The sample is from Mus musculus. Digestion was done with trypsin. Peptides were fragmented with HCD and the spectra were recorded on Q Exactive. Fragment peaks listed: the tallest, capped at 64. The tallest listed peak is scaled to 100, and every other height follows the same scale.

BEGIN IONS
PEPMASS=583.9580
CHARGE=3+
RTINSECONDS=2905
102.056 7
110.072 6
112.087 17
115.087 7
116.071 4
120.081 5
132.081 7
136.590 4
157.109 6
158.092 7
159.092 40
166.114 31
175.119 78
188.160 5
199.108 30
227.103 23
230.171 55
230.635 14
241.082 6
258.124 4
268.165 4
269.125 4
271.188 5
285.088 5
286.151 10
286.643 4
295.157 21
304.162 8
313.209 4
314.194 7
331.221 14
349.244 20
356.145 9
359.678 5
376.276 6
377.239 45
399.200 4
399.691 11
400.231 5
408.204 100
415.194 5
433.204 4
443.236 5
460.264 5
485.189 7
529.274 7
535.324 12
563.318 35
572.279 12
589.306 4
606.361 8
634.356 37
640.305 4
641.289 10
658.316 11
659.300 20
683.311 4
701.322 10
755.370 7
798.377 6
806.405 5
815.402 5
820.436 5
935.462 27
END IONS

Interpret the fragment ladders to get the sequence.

A precursor at m/z 583.9580 with charge 3+ means a neutral mass of 1748.852 Da.

Series: y; read from: C-terminus; start: water plus a proton (19.018):
y1 175.119: +156.101 = R
y2 331.221: +156.102 = R
y3 460.264: +129.043 = E
y4 589.306: +129.042 = E
y6 815.402: +226.096 = a mass that would fit E + P
Spacing between the final y ion and MH+: 934.46 = residues not identified by this step

The b-ion series, read from the N-terminus, with a start of 1.007 (one proton):
b1 377.239: +376.232 = F with the terminal +229.16
b2 563.318: +186.079 = W
b3 634.356: +71.038 = A
b4 820.436: +186.080 = W
b5 935.462: +115.026 = D

The steps fix [TMT6plex]-FWAWD[226.096 Da]EERR, where a mass stands for residues that they leave open.

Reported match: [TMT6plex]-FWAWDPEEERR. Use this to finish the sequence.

PE accounts for the 226.096 gap (calc. 226.095).
Whole peptide: calculated 1748.847 Da, measured 1748.852.

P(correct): 0.99
Explained peaks: 408.20 [y(6)²⁺], 175.12 [y(1)], 230.17 [intact tag], 377.24 [b(1)], 159.09 [immonium W], 634.36 [b(3)], 563.32 [b(2)], 166.11 [y(2)²⁺], 199.11 [internal PE-CO], 935.46 [b(5)], 227.10 [internal PE], 295.16 [y(4)²⁺], 349.24 [a(1)], 112.09 [immonium R-NH3], 230.64 [y(3)²⁺], 331.22 [y(2)], 572.28 [y(4)-NH3], 535.32 [a(2)], 399.69 [y(6)-NH3²⁺], 286.15 [y(4)-H2O²⁺], 701.32 [y(5)-NH3], 641.29 [internal PEEER], 356.15 [internal PEE], 606.36 [a(3)], 102.06 [immonium E], 158.09 [y(1)-NH3], 485.19 [internal PEEE], 314.19 [y(2)-NH3], 798.38 [y(6)-NH3], 157.11 [y(1)-H2O], 120.08 [immonium F], 359.68 [y(5)²⁺], 820.44 [b(4)], 443.24 [y(3)-NH3], 815.40 [y(6)], 415.19 [internal EER], 460.26 [y(3)], 589.31 [y(4)], 399.20 [y(6)-H2O²⁺], 286.64 [y(4)-NH3²⁺], 313.21 [y(2)-H2O], 258.12 [internal WA]